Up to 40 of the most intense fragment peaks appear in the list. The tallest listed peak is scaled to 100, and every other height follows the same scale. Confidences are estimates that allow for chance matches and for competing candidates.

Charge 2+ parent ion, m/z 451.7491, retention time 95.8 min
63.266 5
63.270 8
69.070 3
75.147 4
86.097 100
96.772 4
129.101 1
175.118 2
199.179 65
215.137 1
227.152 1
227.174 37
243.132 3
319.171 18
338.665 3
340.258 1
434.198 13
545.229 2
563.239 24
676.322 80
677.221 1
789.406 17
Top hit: ILLEDGSR
Assignment confidence: 99%
Alternatives: none found
Mods: none | Calculated mass: 901.4869 Da | Precursor error: -3.6 ppm | Cleavages seen: 6 of 7 | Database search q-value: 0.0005 | Residues whose order the peaks leave open: G6-S7
Peaks accounted for: 175.118 = y1+ +R | 319.171 = y3+ +GS | 434.198 = y4+ +D | 563.239 = y5+ +E | 676.322 = y6+ +L | 338.665 = y6++ | 789.406 = y7+ +L | 227.174 = b2+ +IL | 340.258 = b3+ +L | 545.229 = y5-H2O+ | 199.179 = a2+ | 215.137 = internal LE-CO | 243.132 = internal LE | 86.097 = L/I immonium

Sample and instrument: The sample: organism: Synechococcus; treatment: cyanophage infection. The protein sample was treated with trypsin for digestion. Acquisition: HCD on Q Exactive.